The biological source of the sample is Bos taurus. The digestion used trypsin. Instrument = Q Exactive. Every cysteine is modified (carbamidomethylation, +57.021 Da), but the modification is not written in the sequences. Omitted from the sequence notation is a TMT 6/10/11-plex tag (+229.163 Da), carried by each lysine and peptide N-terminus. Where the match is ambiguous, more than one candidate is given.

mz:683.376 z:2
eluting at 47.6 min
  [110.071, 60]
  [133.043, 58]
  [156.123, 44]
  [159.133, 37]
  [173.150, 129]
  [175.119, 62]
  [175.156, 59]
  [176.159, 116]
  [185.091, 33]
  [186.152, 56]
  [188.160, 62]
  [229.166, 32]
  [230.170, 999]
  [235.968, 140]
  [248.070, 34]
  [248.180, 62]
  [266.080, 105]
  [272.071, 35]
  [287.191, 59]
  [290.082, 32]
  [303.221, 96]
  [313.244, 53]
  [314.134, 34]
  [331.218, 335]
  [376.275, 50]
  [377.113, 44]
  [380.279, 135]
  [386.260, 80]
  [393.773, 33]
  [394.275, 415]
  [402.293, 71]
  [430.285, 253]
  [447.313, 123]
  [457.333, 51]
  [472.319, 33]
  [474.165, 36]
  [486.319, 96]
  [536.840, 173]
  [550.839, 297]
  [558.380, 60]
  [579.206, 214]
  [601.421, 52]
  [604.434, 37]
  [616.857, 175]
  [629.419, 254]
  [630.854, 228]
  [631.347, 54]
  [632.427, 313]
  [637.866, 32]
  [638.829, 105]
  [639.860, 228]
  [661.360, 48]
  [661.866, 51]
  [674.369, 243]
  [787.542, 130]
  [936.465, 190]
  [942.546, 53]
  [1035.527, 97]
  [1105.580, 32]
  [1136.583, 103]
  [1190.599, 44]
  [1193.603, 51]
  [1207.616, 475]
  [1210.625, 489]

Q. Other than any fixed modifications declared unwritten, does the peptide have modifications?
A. No, there is none to report.

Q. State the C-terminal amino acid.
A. Serine, S.

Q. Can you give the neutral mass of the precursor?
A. Multiplying (m/z − 1.00728) by 2 gives a neutral mass of 1364.737 Da.

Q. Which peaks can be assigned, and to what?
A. 266.08 (y2 +CS), 579.21 (y5 +PSE), 936.47 (y6 +K), 1035.53 (y7 +V), 331.22 (b1 +T), 430.29 (b2 +V), 787.54 (b3 +K), 486.32 (b5++ +PS), 550.84 (b6++ +E), 630.85 (b7++ +C), 248.07 (y2-H2O), 377.11 (y3-H2O), 303.22 (a1), 402.29 (a2), 674.37 (parent-H2O++), 314.13 (internal PSE), 474.17 (internal PSEC), 133.04 (immonium C(cam)), 230.17 (tag ion)

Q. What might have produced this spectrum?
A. TVKPSECS - 99%

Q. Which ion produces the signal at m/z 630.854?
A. m/z 630.854 is assigned as b7++, that is, the first 7 residues (TVKPSEC), charge 2+.

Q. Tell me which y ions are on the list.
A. y2, y5, y6 and y7.

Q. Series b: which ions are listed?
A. b1, b2, b3, b5, b6 and b7.